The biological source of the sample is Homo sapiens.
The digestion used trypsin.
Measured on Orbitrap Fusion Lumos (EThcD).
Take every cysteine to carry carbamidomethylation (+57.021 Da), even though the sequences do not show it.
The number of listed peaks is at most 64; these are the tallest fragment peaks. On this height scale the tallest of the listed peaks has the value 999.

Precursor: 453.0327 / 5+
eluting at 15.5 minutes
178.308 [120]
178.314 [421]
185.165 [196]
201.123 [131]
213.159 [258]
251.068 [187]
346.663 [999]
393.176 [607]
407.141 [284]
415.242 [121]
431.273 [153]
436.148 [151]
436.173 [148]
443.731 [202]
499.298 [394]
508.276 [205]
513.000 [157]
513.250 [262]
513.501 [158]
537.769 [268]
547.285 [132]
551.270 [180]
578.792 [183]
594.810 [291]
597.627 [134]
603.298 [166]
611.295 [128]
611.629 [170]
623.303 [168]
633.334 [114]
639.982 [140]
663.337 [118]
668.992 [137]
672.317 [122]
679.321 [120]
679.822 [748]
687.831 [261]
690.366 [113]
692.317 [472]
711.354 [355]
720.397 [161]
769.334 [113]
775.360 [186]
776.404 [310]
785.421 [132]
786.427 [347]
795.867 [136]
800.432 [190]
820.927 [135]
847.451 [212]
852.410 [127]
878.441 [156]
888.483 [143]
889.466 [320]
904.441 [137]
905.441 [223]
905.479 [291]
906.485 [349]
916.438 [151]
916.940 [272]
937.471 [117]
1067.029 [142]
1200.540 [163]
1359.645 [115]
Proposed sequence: LVDYDSARHHYESLQTAKK [99%]
PTMs: none | Formula: C99H153N29O32 | Monoisotopic mass: 2260.1236 Da | Precursor error: +1.5 ppm | Cleavages seen: 11 of 18 | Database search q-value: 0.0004 | Order not shown by the fragments: L1-V2, S6-R8, H10-Y11, E12-S13, T16-K18
Explained peaks: {"185.165": "a2", "213.159": "b2", "431.273": "z4", "508.276": "c4", "537.769": "c9²⁺", "547.285": "z14³⁺", "594.810": "z10²⁺", "611.295": "c15³⁺", "611.629": "c15³⁺ iso1", "623.303": "c5", "639.982": "z16³⁺", "663.337": "z11²⁺", "679.321": "b11²⁺", "687.831": "c11²⁺", "711.354": "c18³⁺", "776.404": "y13-NH3²⁺", "795.867": "c13²⁺", "852.410": "c14²⁺", "888.483": "z8", "916.438": "c15²⁺", "916.940": "c15²⁺ iso1", "937.471": "c8"}